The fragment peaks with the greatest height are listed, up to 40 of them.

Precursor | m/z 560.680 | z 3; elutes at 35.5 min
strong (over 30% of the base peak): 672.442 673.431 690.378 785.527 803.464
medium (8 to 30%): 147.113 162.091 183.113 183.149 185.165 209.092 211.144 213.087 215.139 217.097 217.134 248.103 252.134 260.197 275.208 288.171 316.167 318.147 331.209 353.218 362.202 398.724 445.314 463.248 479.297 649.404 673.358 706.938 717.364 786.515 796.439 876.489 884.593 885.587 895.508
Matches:
* [Delta:H(2)C(2)]-NKPILGM[Oxidation]VIINGLKK [90%]
Modified residues: an acetaldehyde adduct on the N-terminus and oxidation on M7
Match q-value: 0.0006
From protein: DUF2147 domain-containing protein (Fjoh_3486, A5FE62)
Taxon: Flavobacterium johnsoniae
Stretches of unproven order: N1-I4, L5-G6, I10-N11, G12-L13
Assigned peaks:
y1	147.113
b2-17	252.134
y2	275.208
int(LGM[Oxidation])	318.147
b7^2+	398.724
y4	445.314
b4	479.297
b6	649.404
y6	672.442
y7	785.527
b7	796.439
y8	884.593
b8	895.508

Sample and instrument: The sample originates from Flavobacterium johnsoniae UW101. Conditions of this sample: strain: UW101; extract: SDS-PAGE gel bands, trypsin digest. Protein digestion was performed with trypsin. The data come from Orbitrap Fusion Lumos.